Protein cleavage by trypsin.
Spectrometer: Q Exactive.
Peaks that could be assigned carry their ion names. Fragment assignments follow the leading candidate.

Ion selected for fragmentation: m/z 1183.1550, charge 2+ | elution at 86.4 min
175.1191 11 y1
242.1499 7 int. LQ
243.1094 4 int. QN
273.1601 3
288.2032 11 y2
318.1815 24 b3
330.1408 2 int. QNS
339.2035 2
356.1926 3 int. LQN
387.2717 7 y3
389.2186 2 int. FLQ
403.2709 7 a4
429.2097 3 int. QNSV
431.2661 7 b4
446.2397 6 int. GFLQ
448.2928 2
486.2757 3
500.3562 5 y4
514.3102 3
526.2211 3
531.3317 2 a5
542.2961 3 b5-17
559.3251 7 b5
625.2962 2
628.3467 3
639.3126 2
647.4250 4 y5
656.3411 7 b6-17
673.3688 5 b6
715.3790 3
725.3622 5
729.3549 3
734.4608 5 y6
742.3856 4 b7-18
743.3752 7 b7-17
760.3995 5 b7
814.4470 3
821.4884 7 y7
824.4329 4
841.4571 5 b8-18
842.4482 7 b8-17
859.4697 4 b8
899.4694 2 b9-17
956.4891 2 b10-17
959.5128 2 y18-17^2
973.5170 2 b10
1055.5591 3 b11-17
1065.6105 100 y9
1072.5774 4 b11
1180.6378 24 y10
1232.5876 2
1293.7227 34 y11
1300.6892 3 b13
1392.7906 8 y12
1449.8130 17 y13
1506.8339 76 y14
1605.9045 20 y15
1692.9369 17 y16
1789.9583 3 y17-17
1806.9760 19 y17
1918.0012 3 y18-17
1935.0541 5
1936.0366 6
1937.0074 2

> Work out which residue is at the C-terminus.
It is arginine (R).

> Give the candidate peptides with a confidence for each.
LGFLQNSVGGVLDPFSSFLVLR
Chance of being right: 0.99
Other possibilities: n/a

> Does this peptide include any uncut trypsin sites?
No missed cleavages.